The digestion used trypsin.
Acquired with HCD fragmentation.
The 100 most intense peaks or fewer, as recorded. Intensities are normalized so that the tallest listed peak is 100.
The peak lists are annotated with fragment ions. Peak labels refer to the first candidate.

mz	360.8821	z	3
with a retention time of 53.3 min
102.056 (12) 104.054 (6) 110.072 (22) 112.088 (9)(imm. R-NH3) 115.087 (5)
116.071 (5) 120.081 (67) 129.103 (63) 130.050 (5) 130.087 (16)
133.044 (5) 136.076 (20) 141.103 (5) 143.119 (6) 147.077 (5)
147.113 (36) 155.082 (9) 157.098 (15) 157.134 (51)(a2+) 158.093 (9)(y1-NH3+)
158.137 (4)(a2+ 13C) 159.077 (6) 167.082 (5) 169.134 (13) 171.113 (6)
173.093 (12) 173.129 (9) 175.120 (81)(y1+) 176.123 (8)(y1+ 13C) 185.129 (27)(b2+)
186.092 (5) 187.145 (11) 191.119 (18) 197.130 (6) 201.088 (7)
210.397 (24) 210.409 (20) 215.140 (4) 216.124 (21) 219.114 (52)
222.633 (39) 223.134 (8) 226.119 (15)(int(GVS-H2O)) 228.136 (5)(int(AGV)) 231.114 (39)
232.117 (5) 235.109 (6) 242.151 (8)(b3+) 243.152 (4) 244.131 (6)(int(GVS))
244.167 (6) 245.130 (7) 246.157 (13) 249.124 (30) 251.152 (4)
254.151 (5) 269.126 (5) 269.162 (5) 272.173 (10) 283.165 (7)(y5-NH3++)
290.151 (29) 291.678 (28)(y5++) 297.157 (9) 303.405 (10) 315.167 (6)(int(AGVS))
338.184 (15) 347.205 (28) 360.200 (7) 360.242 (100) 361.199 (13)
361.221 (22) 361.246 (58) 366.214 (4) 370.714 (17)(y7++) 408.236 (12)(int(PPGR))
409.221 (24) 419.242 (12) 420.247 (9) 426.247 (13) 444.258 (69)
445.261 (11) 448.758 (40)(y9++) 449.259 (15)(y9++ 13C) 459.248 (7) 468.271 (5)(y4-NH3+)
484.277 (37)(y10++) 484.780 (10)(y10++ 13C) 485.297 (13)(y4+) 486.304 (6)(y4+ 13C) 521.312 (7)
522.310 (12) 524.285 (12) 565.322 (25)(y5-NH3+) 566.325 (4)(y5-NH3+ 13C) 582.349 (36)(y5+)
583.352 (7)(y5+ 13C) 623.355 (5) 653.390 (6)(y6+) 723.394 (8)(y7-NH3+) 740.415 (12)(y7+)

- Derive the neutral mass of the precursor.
  Take the m/z, subtract 1.00728, multiply what remains by 3, and you get 1079.624 Da.

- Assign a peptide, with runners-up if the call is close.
  IAGVSAPPGRR, probability 0.99

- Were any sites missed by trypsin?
  1 found, after R10.